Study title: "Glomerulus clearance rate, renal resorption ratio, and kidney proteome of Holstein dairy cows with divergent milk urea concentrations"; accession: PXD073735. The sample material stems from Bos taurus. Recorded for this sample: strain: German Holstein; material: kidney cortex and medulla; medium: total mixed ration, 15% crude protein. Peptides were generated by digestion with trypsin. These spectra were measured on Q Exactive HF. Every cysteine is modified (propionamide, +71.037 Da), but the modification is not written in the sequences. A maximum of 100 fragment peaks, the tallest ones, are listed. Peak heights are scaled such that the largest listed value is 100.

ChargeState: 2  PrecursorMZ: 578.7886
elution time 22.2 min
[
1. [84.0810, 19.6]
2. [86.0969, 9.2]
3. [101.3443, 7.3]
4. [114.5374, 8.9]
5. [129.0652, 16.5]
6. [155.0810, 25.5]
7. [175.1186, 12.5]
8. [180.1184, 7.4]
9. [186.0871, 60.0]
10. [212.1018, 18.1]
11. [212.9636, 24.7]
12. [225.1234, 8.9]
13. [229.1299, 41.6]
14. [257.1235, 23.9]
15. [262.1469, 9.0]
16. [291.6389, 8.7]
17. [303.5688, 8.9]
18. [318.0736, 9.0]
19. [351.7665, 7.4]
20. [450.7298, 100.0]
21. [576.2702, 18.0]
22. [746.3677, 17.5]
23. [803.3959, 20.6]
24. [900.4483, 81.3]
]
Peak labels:
| m/z | ion |
|---|---|
| 450.7298 | y9 2+ |
| 900.4483 | y9 |
| 186.0871 | b3 |
| 229.1299 | a4 |
| 155.0810 | int PG |
| 257.1235 | b4 |
| 803.3959 | y8 |
| 212.1018 | int PGG |
| 576.2702 | y5 |
| 746.3677 | y7 |
| 129.0652 | b2 |
| 175.1186 | y1 |
| 86.0969 | imm(L/I) |
Rank 1: GAGAPGGLGTQDR (confidence 0.99)
Molecular formula: C46H77N17O18
Monoisotopic mass: 1155.5632 Da
Precursor error: -0.5 ppm
Bonds covered: 7 of 12
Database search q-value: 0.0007
Protein match: Tankyrase 1 binding protein 1 (TNKS1BP1, A0A3Q1N4H7)
Protein's organism: Bos taurus
Observed mass: 1155.563 Da